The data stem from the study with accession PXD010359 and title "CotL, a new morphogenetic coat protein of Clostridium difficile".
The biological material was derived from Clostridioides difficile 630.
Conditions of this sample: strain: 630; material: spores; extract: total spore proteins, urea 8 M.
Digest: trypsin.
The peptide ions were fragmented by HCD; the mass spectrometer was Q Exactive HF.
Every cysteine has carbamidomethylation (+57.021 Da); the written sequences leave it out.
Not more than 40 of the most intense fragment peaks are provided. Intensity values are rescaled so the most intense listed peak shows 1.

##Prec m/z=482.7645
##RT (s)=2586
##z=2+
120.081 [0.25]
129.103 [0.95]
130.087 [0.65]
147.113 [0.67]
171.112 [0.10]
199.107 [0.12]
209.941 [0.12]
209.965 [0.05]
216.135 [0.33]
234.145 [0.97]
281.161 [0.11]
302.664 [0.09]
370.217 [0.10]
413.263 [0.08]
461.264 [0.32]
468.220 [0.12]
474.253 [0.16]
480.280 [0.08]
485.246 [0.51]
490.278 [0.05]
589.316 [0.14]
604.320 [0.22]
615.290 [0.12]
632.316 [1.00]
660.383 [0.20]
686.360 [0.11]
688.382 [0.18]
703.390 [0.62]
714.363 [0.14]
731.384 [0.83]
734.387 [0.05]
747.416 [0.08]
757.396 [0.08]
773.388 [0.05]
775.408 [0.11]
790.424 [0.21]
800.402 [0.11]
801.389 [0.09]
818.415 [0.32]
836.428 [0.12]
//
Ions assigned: {"632.316": "b(5)", "234.145": "y(2)", "129.103": "y(1)-H2O", "731.384": "b(6)", "147.113": "y(1)", "130.087": "y(1)-NH3", "703.390": "a(6)", "485.246": "b(4)", "216.135": "y(2)-H2O", "818.415": "b(7)", "120.081": "Imm-F", "604.320": "a(5)", "790.424": "a(7)", "474.253": "prec-NH3++", "714.363": "b(6)-NH3", "615.290": "b(5)-NH3", "468.220": "b(4)-NH3", "800.402": "b(7)-H2O", "370.217": "b(3)", "801.389": "b(7)-NH3", "480.280": "y(4)", "734.387": "y(6)-NH3"}
Best hit: (carb)-AVRDFVSK
Reliability: 90%
Share of listed intensity explained: 80% | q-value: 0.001 | Protein: Acyl-CoA dehydrogenase, short-chain specific (acdB, Q188I5) | Location: 13-20 | Protein's organism: Clostridioides difficile